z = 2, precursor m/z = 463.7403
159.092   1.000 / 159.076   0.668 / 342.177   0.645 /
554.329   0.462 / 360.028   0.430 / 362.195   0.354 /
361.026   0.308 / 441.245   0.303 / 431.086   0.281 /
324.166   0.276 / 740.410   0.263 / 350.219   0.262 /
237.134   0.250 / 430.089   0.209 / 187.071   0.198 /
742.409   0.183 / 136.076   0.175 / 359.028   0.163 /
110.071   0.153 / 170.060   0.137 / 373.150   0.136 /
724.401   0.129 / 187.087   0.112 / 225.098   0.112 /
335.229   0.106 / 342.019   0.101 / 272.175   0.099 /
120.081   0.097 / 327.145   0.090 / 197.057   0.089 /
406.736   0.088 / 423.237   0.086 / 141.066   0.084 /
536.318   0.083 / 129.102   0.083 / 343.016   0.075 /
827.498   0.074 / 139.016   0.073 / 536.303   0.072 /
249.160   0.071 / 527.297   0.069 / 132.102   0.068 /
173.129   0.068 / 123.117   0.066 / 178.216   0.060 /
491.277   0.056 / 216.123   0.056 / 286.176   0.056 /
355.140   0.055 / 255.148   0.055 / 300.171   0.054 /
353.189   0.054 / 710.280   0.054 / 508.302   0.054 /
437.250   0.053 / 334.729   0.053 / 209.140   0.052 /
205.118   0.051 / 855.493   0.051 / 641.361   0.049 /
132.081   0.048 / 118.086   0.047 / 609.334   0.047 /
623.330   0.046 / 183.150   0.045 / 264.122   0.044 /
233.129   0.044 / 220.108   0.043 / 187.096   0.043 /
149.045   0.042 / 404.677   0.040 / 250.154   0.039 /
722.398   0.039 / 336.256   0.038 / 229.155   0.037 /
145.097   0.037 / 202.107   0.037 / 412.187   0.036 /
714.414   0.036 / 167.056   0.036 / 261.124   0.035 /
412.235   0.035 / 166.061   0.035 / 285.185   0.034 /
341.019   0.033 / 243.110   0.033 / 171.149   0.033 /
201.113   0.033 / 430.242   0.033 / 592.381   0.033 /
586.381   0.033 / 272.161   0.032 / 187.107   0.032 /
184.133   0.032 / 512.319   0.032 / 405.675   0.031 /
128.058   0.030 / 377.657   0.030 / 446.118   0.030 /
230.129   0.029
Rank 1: DAWLVHSV (0.99)
Modified residues: none
Elemental formula: C43H63N11O12
Theoretical neutral mass: 925.4658 Da
Mass error: +0.3 ppm
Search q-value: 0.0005
Protein match: Nuclear factor erythroid 2-related factor 3 (NFE2L3, Q9Y4A8)
Fragment ions:
118.086,y1 +V
205.118,y2 +S
342.177,y3 +H
441.245,y4 +V
554.329,y5 +L
740.410,y6 +W
187.071,b2 +DA
373.150,b3 +W
187.107,y2-H2O
324.166,y3-H2O
423.237,y4-H2O
536.318,y5-H2O
722.398,y6-H2O
355.140,b3-H2O
159.076,a2
209.140,int(VH-CO)
225.098,int(HS)
237.134,int(VH)
272.175,int(WL-CO)
300.171,int(WL)
350.219,int(LVH)
437.250,int(LVHS)
110.071,imm H
159.092,imm W

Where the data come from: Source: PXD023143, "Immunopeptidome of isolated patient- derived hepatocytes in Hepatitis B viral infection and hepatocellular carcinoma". The sample material stems from Homo sapiens. The sample: extract: HLA-I bound peptides (immunoprecipitation). Digestion protocol: none (no protease). Peptides were fragmented with HCD and the spectra were recorded on Orbitrap Fusion Lumos.